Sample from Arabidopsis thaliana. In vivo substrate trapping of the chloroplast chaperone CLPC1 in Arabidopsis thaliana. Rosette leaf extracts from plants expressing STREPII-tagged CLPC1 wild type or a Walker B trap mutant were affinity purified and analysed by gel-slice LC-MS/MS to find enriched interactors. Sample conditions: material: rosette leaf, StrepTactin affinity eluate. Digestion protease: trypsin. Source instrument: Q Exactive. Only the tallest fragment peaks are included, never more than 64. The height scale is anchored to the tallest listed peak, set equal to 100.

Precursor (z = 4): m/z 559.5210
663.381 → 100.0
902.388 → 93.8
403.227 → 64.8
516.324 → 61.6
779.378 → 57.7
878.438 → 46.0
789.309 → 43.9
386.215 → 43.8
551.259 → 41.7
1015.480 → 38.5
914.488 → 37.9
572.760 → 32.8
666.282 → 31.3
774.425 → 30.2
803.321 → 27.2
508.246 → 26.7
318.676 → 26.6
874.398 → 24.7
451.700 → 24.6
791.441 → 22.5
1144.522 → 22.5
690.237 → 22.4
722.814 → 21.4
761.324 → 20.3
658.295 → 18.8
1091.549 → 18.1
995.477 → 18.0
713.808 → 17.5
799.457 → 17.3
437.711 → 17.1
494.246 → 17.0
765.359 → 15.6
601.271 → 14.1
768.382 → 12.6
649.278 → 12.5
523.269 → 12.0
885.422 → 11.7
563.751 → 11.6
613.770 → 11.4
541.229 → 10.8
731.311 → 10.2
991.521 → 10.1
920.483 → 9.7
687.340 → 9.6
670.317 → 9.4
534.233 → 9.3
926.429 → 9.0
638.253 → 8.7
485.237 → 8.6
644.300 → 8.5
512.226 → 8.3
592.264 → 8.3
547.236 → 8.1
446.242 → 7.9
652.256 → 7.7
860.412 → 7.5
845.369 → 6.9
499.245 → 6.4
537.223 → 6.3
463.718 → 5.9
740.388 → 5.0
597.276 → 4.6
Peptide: LGEHNIDVLEGNEQFINAAK with an aluminium ion in place of three protons (+23.958 Da) (unlocalised) (probable)
From protein: Trypsin (P00761)
Location: 58-77
Observed mass: 2234.055 Da
Peak annotations: y(6) at 663.381, b(8) at 902.388, y(4) at 403.227, b(5) at 551.259, b(9) at 1015.480, b(10)++ at 572.760, y(7)-NH3 at 774.425, b(7) at 803.321, b(9)++ at 508.246, a(8) at 874.398, b(8)++ at 451.700, y(7) at 791.441, b(10) at 1144.522, b(13)++ at 722.814, b(12)++ at 658.295, y(10) at 1091.549, b(13)-H2O++ at 713.808, b(11)++ at 601.271, b(12)-H2O++ at 649.278, b(10)-H2O++ at 563.751, y(8) at 920.483, b(5)-NH3 at 534.233, b(11)-H2O++ at 592.264, int. FINA at 446.242, b(9)-H2O++ at 499.245